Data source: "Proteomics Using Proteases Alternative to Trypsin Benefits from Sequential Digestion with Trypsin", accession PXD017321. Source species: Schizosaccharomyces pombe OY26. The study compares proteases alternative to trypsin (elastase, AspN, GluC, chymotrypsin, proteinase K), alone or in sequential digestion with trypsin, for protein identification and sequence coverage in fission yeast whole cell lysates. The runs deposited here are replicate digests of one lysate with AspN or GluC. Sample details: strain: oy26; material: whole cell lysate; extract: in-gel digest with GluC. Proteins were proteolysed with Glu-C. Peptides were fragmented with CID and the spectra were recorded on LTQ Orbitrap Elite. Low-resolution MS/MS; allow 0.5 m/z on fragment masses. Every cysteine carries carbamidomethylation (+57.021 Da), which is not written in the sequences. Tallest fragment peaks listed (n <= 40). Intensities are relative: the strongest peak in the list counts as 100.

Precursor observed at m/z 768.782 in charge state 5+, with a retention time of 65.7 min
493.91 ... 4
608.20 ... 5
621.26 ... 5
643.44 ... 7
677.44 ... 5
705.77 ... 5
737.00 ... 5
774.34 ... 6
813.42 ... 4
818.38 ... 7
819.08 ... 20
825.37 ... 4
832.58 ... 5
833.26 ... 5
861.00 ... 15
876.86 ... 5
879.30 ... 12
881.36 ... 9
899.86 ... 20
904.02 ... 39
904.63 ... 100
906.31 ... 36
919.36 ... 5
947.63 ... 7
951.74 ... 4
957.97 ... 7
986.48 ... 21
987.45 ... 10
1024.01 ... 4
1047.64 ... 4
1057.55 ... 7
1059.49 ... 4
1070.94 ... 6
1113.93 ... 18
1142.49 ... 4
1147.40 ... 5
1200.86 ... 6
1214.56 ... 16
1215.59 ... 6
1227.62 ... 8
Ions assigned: 493.91 (y9^2+), 774.34 (y7), 825.37 (b9-H2O), 881.36 (y24^3+), 906.31 (y16^2+), 986.48 (y9), 987.45 (y9 M+1), 1214.56 (y11), 1215.59 (y11 M+1)
Proposed peptide: VKTADADAAKDLSTPQDSSKPIEEKPMPDLGAEQKE
Estimated confidence: 0.90
Modifications: none | Theoretical neutral mass: 3838.8782 Da | Explained intensity: 24% | Bond coverage: 5 of 35 | Species: Schizosaccharomyces pombe | Stretches of unproven order: V1-L12, S13-K20, P21-K25, P26-M27, P28-D29, L30-E36